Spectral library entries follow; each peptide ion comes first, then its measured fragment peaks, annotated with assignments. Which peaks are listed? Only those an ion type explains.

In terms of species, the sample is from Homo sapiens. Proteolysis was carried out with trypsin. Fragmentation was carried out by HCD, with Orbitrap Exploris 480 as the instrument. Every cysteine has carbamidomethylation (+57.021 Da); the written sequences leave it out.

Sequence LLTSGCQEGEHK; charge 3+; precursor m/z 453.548
  110.071	29 "immonium H"
  129.101	47 "y1-18"
  130.086	14 "y1-17"
  133.042	22 "immonium C(cam)"
  147.112	23 "y1"
  199.179	100 "a2"
  227.174	26 "b2"
  266.160	31 "y2-18"
  284.167	47 "y2"
  305.090	8 "int SGC"
  435.180	6 "y7-18^2"
  444.179	12 "y7^2"
  470.233	32 "y4"
  472.696	18 "y8^2"
  507.703	7 "y9-17^2"
  516.212	29 "y9^2"
  566.735	13 "y10^2"
  581.268	15 "y5-18"
  599.276	26 "y5"
  710.306	23 "y6-17"
  727.331	16 "y6"
  887.354	13 "y7"
  926.371	6 "y8-18"
  944.383	41 "y8"
  1031.409	21 "y9"
Estimated confidence: 99%